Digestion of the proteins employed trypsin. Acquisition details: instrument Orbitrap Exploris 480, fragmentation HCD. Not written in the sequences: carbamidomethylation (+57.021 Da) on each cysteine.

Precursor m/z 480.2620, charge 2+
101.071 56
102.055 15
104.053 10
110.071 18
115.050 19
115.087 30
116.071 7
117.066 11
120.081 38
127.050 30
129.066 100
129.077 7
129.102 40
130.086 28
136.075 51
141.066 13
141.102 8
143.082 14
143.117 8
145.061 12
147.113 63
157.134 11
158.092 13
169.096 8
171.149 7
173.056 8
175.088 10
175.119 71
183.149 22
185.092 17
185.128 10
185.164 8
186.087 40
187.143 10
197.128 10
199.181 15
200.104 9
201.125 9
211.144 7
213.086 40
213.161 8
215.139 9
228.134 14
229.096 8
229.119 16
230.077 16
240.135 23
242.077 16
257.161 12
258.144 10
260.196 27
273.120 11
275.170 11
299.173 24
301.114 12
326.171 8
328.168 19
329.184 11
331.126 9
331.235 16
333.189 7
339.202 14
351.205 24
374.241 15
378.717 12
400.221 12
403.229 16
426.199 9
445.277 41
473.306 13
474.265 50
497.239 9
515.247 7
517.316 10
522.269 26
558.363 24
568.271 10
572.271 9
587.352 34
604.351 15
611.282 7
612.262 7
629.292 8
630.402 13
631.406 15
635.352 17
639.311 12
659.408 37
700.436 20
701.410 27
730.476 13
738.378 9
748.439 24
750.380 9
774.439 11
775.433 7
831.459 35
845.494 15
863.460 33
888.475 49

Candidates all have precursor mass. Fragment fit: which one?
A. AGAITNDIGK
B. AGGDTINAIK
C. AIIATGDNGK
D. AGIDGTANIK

The answer is B.

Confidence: 0.99
Assignments:
101.07 → a2
129.07 → b2
129.10 → y1-H2O
130.09 → y1-NH3
147.11 → y1
158.09 → a3
186.09 → b3
230.08 → int. GGD
260.20 → y2
273.12 → a4
299.17 → int. INA
301.11 → b4
329.18 → int. TIN
331.13 → int. GGDT
331.24 → y3
378.72 → y7-H2O²⁺
400.22 → int. TINA
445.28 → y4
497.24 → b6-H2O
515.25 → b6
558.36 → y5
611.28 → b7-H2O
612.26 → b7-NH3
629.29 → b7
659.41 → y6
774.44 → y7
831.46 → y8
888.48 → y9